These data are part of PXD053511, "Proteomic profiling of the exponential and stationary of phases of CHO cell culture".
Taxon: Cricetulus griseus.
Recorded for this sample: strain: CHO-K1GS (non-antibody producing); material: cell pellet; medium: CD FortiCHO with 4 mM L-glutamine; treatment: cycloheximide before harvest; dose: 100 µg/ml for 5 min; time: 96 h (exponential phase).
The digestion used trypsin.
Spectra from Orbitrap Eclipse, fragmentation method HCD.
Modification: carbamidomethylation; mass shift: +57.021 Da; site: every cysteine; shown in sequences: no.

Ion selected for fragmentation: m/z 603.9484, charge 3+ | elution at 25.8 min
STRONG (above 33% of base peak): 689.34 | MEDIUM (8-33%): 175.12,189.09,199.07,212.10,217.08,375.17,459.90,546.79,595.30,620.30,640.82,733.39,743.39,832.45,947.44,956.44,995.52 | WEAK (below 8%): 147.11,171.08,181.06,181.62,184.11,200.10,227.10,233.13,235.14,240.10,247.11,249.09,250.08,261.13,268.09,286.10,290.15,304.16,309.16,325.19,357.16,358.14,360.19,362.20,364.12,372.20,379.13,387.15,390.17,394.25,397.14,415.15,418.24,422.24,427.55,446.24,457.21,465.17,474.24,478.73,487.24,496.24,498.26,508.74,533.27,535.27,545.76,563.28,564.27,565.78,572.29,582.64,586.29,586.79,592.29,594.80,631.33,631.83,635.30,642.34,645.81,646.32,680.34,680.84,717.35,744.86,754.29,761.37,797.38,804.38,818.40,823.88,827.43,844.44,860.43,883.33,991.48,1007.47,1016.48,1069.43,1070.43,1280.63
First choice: ESSEPPNLPSHASDAGSK - confident
Mods: none; Chemical formula: C74H116N22O31; Calculated monoisotopic mass: 1808.8177 Da; Bond coverage: 10 of 17; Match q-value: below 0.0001; Neutral mass: 1808.823 Da
Annotated peaks: 689.34 y(14)²⁺; 640.82 y(13)²⁺; 956.44 y(10); 217.08 b(2); 199.07 b(2)-H2O; 189.09 a(2); 362.20 y(4); 478.73 y(10)²⁺; 286.10 b(3)-H2O; 147.11 y(1); 744.86 y(15)-H2O²⁺; 680.84 y(14)-NH3²⁺; 680.34 y(14)-H2O²⁺; 422.24 internal-PPNL; 797.38 y(16)²⁺; 635.30 y(7); 415.15 b(4)-H2O; 325.19 internal-PNL; 309.16 internal-PPN; 535.27 y(11)²⁺; 564.27 y(6); 592.29 y(12)²⁺; 1280.63 y(13)
Likely co-fragmented peptide: NPYVLSDKDR, 2+, precursor 603.81. Ions: 175.12 y(1); 212.10 b(2); 290.15 y(2); 375.17 b(3); 418.24 y(3); 474.24 b(4); 533.27 y(4); 620.30 y(5); 733.39 y(6); 832.45 y(7); 995.52 y(8)